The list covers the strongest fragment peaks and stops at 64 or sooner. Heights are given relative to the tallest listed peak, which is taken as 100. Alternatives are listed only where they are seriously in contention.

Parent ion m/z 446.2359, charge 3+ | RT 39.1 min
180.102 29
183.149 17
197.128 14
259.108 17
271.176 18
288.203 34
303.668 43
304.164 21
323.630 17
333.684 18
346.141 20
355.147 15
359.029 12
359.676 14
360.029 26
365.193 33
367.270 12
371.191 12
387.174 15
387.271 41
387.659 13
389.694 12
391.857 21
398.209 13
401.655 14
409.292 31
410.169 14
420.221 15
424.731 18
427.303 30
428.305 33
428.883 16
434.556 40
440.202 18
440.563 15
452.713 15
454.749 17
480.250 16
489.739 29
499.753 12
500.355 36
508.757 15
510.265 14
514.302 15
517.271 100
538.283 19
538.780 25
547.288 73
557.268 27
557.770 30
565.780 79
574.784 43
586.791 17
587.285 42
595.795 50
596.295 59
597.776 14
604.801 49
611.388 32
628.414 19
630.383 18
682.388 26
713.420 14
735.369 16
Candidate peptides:
#1 KDGQIEQLVLR with a calcium ion in place of two protons (+37.947 Da); the site is not settled (90%)
Taxon: Homo sapiens | Neutral mass: 1335.686 Da
Assigned peaks: y2+ = 288.203, y3+ = 387.271, y4+ = 500.355, y5+ = 628.414, y6++ = 398.209, y7++ = 454.749, y9++ = 547.288, y9+++ = 365.193, y10++ = 604.801, b6++ = 355.147, y2-NH3+ = 271.176, y5-NH3+ = 611.388, y6-NH3++ = 389.694, y8-NH3++ = 510.265, y9-H2O++ = 538.283, y9-NH3++ = 538.780, y10-H2O++ = 595.795, b6-H2O++ = 346.141, b7-H2O++ = 410.169, p-NH3+++ = 440.563, y10-H2O++ isotope = 596.295

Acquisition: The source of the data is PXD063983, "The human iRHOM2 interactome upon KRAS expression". Taxonomy: Homo sapiens. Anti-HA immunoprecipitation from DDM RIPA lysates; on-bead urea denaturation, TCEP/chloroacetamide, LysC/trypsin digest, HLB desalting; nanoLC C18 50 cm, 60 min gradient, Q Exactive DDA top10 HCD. The sample: material: cells (anti-HA immunoprecipitate); genotype: HA-iRhom2 wild type; treatment: KRAS G12V expression; medium: DMEM high glucose with 10% FBS; extract: anti-HA pull-down, on-bead tryptic digest. The sample was digested using trypsin. Setup: Q Exactive, HCD.